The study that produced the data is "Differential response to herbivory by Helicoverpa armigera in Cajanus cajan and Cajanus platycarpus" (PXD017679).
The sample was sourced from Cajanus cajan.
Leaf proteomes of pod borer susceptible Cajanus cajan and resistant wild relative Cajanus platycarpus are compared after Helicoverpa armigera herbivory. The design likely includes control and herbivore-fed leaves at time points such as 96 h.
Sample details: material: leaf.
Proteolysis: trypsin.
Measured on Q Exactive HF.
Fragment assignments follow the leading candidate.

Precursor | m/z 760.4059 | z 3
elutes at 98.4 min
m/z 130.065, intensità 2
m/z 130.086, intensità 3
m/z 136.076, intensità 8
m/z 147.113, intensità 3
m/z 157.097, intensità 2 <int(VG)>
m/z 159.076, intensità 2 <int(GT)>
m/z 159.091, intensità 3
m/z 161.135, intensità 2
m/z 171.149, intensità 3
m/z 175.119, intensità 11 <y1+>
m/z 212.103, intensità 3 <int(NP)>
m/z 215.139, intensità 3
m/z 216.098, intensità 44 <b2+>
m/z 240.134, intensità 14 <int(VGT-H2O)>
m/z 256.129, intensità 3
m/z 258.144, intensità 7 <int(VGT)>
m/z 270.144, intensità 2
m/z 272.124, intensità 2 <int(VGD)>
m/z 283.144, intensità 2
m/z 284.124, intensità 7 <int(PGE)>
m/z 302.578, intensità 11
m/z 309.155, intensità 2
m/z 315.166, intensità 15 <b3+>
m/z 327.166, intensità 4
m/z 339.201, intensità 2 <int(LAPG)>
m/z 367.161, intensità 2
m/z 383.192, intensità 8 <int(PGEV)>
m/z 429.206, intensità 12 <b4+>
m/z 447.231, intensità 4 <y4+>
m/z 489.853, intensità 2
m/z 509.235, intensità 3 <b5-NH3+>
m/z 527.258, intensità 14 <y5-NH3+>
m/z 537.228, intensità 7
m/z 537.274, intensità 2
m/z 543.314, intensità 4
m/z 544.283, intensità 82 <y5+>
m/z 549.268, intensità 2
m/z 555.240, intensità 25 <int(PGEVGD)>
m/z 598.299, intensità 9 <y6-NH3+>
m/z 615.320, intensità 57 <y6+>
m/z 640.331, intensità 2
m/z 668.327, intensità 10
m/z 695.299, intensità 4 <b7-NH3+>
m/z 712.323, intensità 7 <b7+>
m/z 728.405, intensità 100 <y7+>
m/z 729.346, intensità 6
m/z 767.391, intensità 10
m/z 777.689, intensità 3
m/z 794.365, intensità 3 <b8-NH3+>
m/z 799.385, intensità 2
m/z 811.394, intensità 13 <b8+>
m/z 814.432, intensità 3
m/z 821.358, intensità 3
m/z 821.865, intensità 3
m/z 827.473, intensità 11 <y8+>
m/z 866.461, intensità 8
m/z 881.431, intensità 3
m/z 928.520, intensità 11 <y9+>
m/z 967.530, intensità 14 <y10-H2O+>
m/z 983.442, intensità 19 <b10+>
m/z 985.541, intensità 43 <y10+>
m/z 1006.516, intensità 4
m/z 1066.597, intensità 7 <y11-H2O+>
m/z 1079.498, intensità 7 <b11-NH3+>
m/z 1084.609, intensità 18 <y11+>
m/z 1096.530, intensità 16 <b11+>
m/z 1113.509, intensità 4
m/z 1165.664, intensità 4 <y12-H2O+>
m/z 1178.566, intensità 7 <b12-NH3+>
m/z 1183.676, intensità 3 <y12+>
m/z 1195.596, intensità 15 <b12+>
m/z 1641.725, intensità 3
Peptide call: TNVNPGEVGDIVVGTVLAPGSQR
Confidence in the match: 0.99
Mods: none
Chemical formula: C97H163N29O34
Calculated monoisotopic mass: 2278.1917 Da
Mass error: +1.8 ppm
Explained intensity: 82%
Backbone bonds with an ion: 16 of 22
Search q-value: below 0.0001
Organism: Cajanus cajan
Order not fixed by the main ion series: T1-N2, P5-E7, G9-D10, G20-Q22